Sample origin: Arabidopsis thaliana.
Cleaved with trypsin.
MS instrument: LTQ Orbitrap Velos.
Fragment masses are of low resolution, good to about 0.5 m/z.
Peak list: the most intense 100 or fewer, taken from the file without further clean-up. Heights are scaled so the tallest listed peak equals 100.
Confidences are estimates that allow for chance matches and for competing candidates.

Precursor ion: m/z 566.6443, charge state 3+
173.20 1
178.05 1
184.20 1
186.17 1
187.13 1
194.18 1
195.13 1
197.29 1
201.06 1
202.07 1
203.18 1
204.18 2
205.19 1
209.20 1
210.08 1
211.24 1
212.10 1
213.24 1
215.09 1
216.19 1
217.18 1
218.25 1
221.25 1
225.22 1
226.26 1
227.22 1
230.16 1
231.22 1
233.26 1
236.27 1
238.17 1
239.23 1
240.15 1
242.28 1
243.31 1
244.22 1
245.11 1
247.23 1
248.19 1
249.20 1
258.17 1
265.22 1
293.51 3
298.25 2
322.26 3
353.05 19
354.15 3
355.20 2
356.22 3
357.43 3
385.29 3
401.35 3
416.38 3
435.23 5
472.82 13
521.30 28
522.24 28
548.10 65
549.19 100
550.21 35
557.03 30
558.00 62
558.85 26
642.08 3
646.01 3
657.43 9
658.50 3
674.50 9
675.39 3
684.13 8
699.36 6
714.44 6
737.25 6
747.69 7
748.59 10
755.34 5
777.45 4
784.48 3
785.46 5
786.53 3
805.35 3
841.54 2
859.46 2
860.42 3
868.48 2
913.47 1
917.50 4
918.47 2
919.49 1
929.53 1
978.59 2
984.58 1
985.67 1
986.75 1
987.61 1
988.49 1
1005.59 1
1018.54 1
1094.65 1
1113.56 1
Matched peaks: 356.22 is a(3), 521.30 is y(11)^2, 548.10 is b(11)-18^2, 557.03 is b(11)^2, 558.00 is b(5), 558.85 is b(5) isotope, 657.43 is b(6), 658.50 is b(6) isotope, 674.50 is b(14)-18^2, 699.36 is y(7), 714.44 is b(7)
Top candidate: RLNSSVGPTSLPVGEGK
Probability correct: 0.98
Modified residues: none
Chemical formula: C72H124N22O25
Matched intensity: 41%